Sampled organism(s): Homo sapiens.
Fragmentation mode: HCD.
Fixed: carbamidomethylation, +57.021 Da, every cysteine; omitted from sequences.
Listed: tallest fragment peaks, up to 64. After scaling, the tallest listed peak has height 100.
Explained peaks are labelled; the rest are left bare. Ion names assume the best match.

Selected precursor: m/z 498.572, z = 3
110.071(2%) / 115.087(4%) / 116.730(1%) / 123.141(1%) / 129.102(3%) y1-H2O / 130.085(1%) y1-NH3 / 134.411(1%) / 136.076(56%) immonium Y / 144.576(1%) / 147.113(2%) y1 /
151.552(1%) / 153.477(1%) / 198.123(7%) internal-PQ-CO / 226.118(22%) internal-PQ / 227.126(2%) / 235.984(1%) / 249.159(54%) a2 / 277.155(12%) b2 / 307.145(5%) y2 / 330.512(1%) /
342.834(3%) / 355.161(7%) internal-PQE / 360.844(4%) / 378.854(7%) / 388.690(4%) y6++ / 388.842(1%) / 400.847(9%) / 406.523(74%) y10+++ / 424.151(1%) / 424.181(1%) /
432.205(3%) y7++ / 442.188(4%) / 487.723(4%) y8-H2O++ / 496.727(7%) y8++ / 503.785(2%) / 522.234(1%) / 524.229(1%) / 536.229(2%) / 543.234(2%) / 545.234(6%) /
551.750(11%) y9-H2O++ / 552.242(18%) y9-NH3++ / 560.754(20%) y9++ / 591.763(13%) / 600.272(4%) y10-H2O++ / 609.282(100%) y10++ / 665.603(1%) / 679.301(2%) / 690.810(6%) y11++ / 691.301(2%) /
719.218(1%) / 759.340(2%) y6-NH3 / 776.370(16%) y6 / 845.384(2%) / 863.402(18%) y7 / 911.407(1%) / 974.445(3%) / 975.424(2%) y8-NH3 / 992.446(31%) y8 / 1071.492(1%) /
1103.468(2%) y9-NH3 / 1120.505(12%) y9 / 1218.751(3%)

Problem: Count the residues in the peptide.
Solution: The peptide has 12 residues.

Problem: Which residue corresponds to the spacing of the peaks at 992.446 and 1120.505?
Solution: The residue mass of glutamine (Q) is 128.059, which matches the gap of 128.059.

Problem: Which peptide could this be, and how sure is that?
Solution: {"LYPQESPSRECK": "high"}